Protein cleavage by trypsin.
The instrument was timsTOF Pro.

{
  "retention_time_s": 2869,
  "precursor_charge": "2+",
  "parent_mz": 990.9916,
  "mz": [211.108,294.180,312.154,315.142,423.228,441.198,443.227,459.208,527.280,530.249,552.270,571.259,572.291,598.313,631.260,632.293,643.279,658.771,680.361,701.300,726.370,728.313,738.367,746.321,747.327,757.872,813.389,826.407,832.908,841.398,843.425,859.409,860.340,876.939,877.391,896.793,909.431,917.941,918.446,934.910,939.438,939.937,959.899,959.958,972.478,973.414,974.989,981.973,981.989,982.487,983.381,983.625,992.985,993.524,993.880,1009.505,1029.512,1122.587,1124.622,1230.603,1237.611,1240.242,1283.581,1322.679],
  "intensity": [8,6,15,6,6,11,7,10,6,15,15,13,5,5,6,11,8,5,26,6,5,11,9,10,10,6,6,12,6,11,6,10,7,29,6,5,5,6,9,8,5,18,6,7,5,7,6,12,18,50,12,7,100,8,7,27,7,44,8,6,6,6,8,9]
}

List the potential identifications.
EVTEAESLLSNQKEEFK
Confidence in the match: almost certain, 99%
Also possible: none

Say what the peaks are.
ion	m/z
precursor-NH3(2+)	982.49
y9	1122.59
y15(2+)	876.94
y8	1009.51
y5	680.36
precursor-H2O(2+)	981.99
b5	530.25
b3-H2O	312.15
y4	552.27
y14(2+)	826.41
b4-H2O	441.20
b7-H2O	728.31
b8-H2O	841.40
b8	859.41
b4	459.21
b7	746.32
b16(2+)+i	918.45
y11	1322.68
b2-H2O	211.11
LSNQ internal	443.23
b16(2+)	917.94
y2	294.18
y3	423.23
b16-NH3(2+)	909.43
y12(2+)	726.37
b9	972.48